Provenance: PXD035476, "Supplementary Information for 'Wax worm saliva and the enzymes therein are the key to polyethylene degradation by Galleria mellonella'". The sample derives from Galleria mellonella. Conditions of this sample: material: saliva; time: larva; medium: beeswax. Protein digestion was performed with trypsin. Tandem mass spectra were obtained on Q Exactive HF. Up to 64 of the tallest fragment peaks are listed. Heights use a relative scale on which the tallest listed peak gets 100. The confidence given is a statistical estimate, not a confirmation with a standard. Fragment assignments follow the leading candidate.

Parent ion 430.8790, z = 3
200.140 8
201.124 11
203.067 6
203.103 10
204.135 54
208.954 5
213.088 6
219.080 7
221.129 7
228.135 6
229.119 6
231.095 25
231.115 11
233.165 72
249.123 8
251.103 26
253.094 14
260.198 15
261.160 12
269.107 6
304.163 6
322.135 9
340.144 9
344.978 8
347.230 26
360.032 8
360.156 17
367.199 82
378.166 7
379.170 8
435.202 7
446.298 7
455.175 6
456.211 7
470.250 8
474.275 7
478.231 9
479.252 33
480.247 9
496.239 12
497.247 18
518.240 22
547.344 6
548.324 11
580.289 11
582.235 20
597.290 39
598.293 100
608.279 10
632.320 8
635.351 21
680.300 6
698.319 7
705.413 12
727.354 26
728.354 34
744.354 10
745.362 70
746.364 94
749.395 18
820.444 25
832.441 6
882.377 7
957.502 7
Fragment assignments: y(2) (260.198) | y(3) (347.230) | y(4) (446.298) | y(5) (547.344) | y(7) (705.413) | y(8) (820.444) | y(9) (957.502) | y(9)++ (479.252) | y(11)++ (580.289) | y(9)-H2O++ (470.250)
Top hit: MAMHDGTTVSLK (90%)
PTMs: none; Monoisotopic mass: 1289.6108 Da; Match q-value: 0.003; Protein: Basic juvenile hormone-suppressible protein 1 (LOC113509921, A0A6J1WF64); Taxon: Galleria mellonella; Observed mass: 1289.615 Da; Peptide ends: one end was not made by the enzyme; Order not shown by the fragments: A2-M3, G6-T7, L11-K12